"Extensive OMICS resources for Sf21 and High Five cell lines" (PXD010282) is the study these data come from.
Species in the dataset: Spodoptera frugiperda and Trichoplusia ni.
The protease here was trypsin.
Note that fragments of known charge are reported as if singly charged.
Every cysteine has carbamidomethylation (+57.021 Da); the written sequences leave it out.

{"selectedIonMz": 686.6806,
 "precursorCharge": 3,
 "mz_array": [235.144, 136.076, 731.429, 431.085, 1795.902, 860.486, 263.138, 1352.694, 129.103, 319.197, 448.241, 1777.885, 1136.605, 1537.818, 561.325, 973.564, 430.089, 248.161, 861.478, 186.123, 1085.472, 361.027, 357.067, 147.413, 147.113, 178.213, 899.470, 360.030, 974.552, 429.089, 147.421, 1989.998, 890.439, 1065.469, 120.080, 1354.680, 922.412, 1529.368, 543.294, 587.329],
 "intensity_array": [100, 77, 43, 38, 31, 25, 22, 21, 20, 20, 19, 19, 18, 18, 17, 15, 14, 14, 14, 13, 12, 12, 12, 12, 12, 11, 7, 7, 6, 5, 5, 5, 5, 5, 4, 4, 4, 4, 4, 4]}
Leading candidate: YVEEGKSEYLEGLLEATK (confident, 99%)
Modified residues: none
Elemental formula: C92H144N20O33
Share of listed intensity explained: 69%
Source protein: Leucine-rich PPR motif-containing protein, mitochondrial (LOC113497831, A0A7E5VYJ3)
Observed mass: 2057.020 Da
Peak annotations: 129.103 is y1-H2O | 136.076 is imm Y | 147.113 is y1 | 186.123 is internal GK | 235.144 is a2 | 248.161 is y2 | 263.138 is b2 | 319.197 is y3 | 448.241 is y4 | 561.325 is y5 | 731.429 is y7 | 922.412 is b8 | 973.564 is y9 | 1085.472 is b9 | 1352.694 is y12 | 1537.818 is y14 | 1777.885 is y16-H2O | 1795.902 is y16